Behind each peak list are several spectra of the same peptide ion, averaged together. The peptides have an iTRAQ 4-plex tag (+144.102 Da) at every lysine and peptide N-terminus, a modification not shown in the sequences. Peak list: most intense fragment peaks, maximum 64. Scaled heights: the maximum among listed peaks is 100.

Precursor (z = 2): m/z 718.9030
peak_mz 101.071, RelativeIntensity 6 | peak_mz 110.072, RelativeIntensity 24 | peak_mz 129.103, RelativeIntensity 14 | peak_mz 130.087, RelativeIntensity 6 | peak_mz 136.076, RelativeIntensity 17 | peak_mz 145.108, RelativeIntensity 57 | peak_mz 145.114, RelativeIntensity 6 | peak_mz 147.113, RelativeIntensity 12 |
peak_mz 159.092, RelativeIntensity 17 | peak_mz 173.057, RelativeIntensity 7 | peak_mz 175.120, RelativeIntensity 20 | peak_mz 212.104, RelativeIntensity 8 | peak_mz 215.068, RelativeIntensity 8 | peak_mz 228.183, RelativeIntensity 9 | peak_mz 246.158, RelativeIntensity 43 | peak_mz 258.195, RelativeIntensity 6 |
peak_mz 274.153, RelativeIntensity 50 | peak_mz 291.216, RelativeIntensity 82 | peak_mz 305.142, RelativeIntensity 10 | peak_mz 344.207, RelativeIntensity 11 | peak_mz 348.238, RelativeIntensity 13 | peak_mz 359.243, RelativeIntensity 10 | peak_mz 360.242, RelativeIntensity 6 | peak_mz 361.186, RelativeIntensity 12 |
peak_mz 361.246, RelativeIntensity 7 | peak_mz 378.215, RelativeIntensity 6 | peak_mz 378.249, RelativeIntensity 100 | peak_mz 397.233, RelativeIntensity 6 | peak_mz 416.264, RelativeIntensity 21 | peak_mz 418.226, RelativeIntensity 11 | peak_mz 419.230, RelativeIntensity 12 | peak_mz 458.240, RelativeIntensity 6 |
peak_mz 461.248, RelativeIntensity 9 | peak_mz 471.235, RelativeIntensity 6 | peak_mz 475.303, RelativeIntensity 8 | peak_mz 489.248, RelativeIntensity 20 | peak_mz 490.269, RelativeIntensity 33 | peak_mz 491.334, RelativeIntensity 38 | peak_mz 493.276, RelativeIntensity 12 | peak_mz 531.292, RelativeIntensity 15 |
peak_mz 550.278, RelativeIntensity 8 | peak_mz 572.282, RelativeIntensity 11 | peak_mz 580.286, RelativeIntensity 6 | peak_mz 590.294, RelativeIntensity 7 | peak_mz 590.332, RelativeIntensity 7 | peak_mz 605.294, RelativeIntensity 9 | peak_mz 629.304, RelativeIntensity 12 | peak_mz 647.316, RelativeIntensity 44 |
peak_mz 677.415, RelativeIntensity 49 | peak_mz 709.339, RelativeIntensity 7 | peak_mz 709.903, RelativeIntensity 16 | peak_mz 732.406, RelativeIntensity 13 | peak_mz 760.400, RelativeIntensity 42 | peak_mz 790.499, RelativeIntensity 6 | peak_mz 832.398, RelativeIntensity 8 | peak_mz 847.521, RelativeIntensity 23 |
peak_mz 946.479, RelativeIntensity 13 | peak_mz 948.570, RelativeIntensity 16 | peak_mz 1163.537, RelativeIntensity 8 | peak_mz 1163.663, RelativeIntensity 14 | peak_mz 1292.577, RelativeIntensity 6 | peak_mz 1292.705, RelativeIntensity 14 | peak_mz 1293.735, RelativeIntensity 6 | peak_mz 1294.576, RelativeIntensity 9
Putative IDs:
  ESQTGIWISK (confident)
Chemical formula: C59[13C]6H105N15[15N]2O19 | Matched intensity: 64% | Backbone bonds with an ion: 9 of 9
Peaks accounted for:
* 291.216 = y1
* 378.249 = y2
* 491.334 = y3
* 677.415 = y4
* 790.499 = y5
* 847.521 = y6
* 948.570 = y7
* 1163.663 = y9
* 274.153 = b1
* 361.186 = b2
* 489.248 = b3
* 590.294 = b4
* 647.316 = b5
* 760.400 = b6
* 946.479 = b7
* 360.242 = y2-H2O
* 471.235 = b3-H2O
* 572.282 = b4-H2O
* 629.304 = b5-H2O
* 246.158 = a1
* 461.248 = a3
* 732.406 = a6
* 709.903 = parent-H2O^2
* 458.240 = int. TGIW
* 101.071 = Q immonium
* 159.092 = W immonium
* 145.108 = whole tag

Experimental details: The sample derives from Plasmodium falciparum. Fragmentation was done with HCD.